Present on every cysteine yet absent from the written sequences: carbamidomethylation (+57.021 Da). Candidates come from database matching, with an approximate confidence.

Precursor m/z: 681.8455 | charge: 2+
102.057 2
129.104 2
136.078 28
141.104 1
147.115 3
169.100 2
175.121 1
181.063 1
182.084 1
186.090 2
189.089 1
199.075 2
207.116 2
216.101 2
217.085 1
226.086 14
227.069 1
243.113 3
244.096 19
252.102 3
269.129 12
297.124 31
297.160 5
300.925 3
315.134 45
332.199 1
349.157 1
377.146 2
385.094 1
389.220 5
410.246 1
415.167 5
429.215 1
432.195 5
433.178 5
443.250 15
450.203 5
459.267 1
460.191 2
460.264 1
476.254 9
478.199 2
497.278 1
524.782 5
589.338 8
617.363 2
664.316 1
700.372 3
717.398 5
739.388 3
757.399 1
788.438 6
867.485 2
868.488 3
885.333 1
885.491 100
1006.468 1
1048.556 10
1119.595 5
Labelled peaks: 147.115 y1 +K, 332.199 y3 +GQ, 389.220 y4 +G, 476.254 y5 +S, 589.338 y6 +L, 717.398 y7 +Q, 788.438 y8 +A, 885.491 y9 +P, 443.250 y9++, 1048.556 y10 +Y, 524.782 y10++, 1119.595 y11 +A, 244.096 b2 +EN, 315.134 b3 +A, 478.199 b4 +Y, 129.104 y1-H2O, 700.372 y7-NH3, 867.485 y9-H2O, 226.086 b2-H2O, 227.069 b2-NH3, 297.124 b3-H2O, 460.191 b4-H2O, 102.057 a1, 216.101 a2, 450.203 a4, 141.104 int(PA-CO), 169.100 int(PA), 186.090 int(NA), 243.113 int(GGQ), 297.160 int(PAQ), 349.157 int(NAY), 410.246 int(PAQL), 497.278 int(PAQLS), 136.078 Imm-Y
ID: ENAYPAQLSGGQK (prob. 99%)
Elemental formula: C58H91N17O21; Precursor error: +13.9 ppm; Explained intensity: 85%; Bond coverage: 10 of 12; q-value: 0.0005; Organism: Carnobacterium divergens; Residues whose order the peaks leave open: E1-N2, G11-Q12

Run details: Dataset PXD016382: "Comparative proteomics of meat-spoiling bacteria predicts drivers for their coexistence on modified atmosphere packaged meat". Conditions of this sample: material: bacterial cells; medium: meat simulation medium; time: exponential growth phase. Proteolysis was carried out with trypsin. Precursors were fragmented using HCD; instrument: Q Exactive HF-X.